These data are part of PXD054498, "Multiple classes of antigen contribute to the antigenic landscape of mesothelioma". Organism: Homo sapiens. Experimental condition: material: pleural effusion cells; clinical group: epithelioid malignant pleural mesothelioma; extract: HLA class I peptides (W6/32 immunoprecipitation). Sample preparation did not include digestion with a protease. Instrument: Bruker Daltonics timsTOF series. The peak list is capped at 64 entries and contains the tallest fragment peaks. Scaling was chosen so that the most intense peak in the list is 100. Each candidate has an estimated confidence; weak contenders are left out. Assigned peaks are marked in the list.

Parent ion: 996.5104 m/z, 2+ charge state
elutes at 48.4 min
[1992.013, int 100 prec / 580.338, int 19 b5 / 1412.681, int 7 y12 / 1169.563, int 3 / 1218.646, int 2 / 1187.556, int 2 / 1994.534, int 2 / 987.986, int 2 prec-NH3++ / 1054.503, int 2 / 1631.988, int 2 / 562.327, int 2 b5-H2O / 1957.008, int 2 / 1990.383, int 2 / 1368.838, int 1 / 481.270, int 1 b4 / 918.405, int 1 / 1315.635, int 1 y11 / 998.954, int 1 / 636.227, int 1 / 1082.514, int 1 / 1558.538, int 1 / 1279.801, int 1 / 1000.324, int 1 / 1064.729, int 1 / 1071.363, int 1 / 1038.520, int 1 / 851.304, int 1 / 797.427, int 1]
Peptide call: [-17.0265]-QLQKVPPEWKALTDMPQ
Conf.: low, 60%
Precursor neutral mass: 1991.006 Da